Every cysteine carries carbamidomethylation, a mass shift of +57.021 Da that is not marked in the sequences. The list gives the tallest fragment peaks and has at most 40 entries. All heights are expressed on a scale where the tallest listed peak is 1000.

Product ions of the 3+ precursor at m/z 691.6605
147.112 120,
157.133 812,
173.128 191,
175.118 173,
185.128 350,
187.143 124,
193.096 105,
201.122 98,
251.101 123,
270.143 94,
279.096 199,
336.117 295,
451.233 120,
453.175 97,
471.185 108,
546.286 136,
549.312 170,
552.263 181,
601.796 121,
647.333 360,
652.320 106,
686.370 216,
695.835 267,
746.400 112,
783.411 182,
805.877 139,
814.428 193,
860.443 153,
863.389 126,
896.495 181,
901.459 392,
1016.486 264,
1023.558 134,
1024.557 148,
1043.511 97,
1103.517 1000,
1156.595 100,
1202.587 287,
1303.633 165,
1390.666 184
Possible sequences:
#1 ALYDGYSTVSDSGAHNFLR: almost certain, 99%
Theoretical neutral mass: 2071.9599 Da
Explained intensity: 73%
Bonds covered: 13 of 18
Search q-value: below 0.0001
Protein's organism: Sparus aurata
Order taken from the database: A1-L2, G5-Y6, G13-A14, N16-L18
Labelled peaks: 175.118: y1, 549.312: y4, 686.370: y5, 814.428: y7, 901.459: y8, 451.233: y8^2, 1016.486: y9, 1103.517: y10, 552.263: y10^2, 1202.587: y11, 601.796: y11^2, 1303.633: y12, 652.320: y12^2, 1390.666: y13, 695.835: y13^2, 805.877: y15^2, 863.389: y16^2, 185.128: b2, 157.133: a2, 173.128: int TV-28, 201.122: int TV, 251.101: int YS, 279.096: int YD, 336.117: int YDG

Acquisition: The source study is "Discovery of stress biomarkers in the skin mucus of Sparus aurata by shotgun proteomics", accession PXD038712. Taxon: Sparus aurata. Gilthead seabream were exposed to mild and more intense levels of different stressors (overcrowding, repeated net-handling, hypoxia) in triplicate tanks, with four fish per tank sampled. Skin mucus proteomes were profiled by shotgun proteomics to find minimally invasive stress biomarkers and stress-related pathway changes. Recorded for this sample: material: skin mucus; treatment: hypoxia. The peptides come from proteins digested with trypsin. Instrument = Q Exactive.